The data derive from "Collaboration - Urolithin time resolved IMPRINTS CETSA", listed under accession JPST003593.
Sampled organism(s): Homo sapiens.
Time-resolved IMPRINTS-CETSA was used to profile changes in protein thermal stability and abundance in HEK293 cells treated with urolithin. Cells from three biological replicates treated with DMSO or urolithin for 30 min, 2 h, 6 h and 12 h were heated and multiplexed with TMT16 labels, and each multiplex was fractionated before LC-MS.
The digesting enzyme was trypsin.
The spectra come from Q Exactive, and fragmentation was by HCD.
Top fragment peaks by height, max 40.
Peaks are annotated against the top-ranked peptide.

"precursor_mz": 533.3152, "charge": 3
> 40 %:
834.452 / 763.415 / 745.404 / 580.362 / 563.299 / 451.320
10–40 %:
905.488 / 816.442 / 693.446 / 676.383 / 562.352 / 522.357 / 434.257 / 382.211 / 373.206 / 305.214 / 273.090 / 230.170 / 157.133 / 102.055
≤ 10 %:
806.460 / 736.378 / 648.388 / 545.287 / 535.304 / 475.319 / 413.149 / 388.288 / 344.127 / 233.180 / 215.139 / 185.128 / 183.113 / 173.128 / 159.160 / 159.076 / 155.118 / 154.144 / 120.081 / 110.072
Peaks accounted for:
102.055 → imm E
157.133 → AL-CO internal
159.076 → SA internal
185.128 → AL internal
305.214 → tag ion
434.257 → b1
451.320 → y1
535.304 → a2
545.287 → b2-H2O
562.352 → y2-H2O
563.299 → b2
580.362 → y2
648.388 → a3
676.383 → b3
693.446 → y3
745.404 → b4-H2O
763.415 → b4
806.460 → a5
816.442 → b5-H2O
834.452 → b5
905.488 → b6
First choice: (tmtpro)-EELSAALEK(tmtpro) (prob. 0.99)
Molecular formula: C58[13C]14H122N12[15N]4O23
Error: +1.1 ppm
Share of listed intensity explained: 76%
Precursor neutral mass: 1596.924 Da